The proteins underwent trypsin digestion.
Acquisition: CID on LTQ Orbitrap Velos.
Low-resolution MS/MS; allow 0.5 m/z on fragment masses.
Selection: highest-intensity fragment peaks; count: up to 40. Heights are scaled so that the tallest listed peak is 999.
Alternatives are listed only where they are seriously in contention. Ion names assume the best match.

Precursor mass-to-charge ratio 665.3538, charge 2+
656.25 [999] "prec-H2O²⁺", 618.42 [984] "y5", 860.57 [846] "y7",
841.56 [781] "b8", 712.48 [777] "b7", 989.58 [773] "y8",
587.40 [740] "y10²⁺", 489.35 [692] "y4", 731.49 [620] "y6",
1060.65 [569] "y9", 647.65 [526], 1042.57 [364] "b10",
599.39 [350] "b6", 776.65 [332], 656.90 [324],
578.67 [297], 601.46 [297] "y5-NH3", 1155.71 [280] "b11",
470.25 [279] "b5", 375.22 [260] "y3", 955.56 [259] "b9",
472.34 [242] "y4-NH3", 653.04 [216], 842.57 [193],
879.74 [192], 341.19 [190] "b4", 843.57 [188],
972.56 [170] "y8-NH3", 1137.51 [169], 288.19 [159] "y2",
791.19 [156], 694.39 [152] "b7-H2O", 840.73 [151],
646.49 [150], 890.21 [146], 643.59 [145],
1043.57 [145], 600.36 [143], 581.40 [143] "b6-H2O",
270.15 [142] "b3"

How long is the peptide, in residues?
The peptide is 12 residues long.

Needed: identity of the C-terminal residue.
Arginine (R).

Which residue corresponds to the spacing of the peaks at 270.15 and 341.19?
The residue matching the gap of 71.04 is alanine (A), residue mass 71.04.

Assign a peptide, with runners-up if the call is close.
GVLAEELENSLR
Match confidence: 99%

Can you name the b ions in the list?
b3, b4, b5, b6, b7, b8, b9, b10 and b11.

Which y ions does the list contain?
y2, y3, y4, y5, y6, y7, y8, y9 and y10.

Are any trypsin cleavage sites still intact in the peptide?
No missed sites.

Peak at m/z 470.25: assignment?
Assignment for m/z 470.25: b5, i.e. the first 5 residues (GVLAE), charge 1+.